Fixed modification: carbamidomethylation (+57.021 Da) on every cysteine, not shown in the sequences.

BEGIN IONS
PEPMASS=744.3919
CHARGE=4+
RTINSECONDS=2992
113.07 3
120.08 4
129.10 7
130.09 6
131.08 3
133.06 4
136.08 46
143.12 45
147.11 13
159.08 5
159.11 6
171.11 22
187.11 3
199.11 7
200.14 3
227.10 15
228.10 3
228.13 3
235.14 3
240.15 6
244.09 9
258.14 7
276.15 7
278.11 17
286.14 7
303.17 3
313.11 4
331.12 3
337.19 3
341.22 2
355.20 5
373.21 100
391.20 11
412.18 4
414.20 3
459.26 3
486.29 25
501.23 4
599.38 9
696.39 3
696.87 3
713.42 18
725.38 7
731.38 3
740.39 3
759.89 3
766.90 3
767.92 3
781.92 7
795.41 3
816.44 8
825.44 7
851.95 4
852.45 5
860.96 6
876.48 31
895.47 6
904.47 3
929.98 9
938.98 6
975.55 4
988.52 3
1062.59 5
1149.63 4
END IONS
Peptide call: unassigned
Precursor neutral mass: 2973.538 Da

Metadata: Taxon: Homo sapiens. Interaction partners of Annexin A2 (ANXA2) were sought in meningioma brain tumor tissue by immunoprecipitation with an ANXA2-specific antibody followed by LC-MS/MS. This belongs to a larger proteomics study of meningioma grades versus non-tumor controls. Tumor tissue lysate precleared on Protein G beads, immunoprecipitated with antibody-conjugated beads against ANXA2, complex separated by SDS-PAGE, trypsin digested; LC-MS/MS on Q Exactive Orbitrap, analyzed in Proteome Discoverer. Sample details: material: brain tumor tissue lysate; treatment: immunoprecipitation with anti-ANXA2 antibody; extract: ANXA2 immunoprecipitate, SDS-PAGE separated. The digestion used trypsin. Fragment spectra were generated by HCD and measured on Q Exactive.